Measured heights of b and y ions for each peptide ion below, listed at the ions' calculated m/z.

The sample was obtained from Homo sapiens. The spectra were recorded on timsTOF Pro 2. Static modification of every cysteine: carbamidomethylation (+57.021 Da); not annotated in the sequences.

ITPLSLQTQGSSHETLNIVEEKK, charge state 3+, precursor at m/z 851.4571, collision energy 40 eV
215.1390 58 b2+
312.1918 34 b3+
404.2504 50 y3+
425.2758 97 b4+
486.7899 40 y8++
512.3079 31 b5+
533.2930 42 y4+
625.3920 46 b6+
632.3614 36 y5+
670.3644 48 y11++
745.4454 38 y6+
753.4505 22 b7+
757.3965 30 y13++
785.9072 38 y14++
849.9365 42 y15++
859.4883 27 y7+
900.4603 100 y16++
964.4896 30 y17++
972.5724 42 y8+
982.5568 33 b9+
1010.5391 52 b19++
1021.0317 46 y18++
1064.5476 95 y19++
1073.6201 38 y9+
1121.0897 27 y20++
1169.6161 47 y21++
1202.6627 12 y10+
1220.1399 42 y22++
1339.7216 15 y11+
1698.8657 48 y15+

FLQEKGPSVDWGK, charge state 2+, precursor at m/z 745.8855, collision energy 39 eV
261.1598 100 b2+
389.2183 58 b3+
390.2136 63 y3+
505.2405 90 y4+
518.2609 45 b4+
604.3090 66 y5+
646.3559 43 b5+
691.3409 61 y6+
703.3774 77 b6+
788.3937 55 y7+
800.4301 29 b7+
845.4152 64 y8+
973.5101 38 y9+
986.5306 30 b9+
1101.5575 7 b10+
1102.5527 38 y10+
1230.6113 15 y11+
1287.6368 15 b11+
1344.6583 47 b12+

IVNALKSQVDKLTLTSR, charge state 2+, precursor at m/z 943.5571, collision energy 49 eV
327.2027 54 b3+
398.2398 100 b4+
511.3239 40 b5+
577.3304 85 y5+
639.4188 53 b6+
690.4145 37 y6+
726.4509 28 b7+
818.5094 47 y7+
854.5094 42 b8+
933.5364 54 y8+
953.5778 35 b9+
1032.6047 35 y9+
1068.6047 44 b10+
1160.6633 56 y10+
1196.6997 18 b11+
1247.6954 44 y11+
1309.7838 15 b12+
1375.7904 53 y12+
1410.8315 19 b13+

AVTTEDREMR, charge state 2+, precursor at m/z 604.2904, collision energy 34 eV
591.3032 100 y4+
617.2777 79 b6+
773.3788 14 b7+
902.4214 52 b8+
1037.4680 64 y8+

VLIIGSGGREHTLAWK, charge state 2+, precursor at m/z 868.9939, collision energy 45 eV
326.2438 42 b3+
333.1921 95 y2+
404.2292 100 y3+
517.3133 86 y4+
618.3610 82 y5+
697.4243 79 b8+
755.4199 82 y6+
853.5254 83 b9+
1040.5636 75 y8+
1097.5851 21 y9+
1119.6270 71 b11+
1154.6066 42 y10+
1220.6746 9 b12+
1241.6385 59 y11+
1298.6600 22 y12+
1333.7587 40 b13+
1404.7958 96 b14+
1411.7440 23 y13+
1524.8281 31 y14+
1590.8751 37 b15+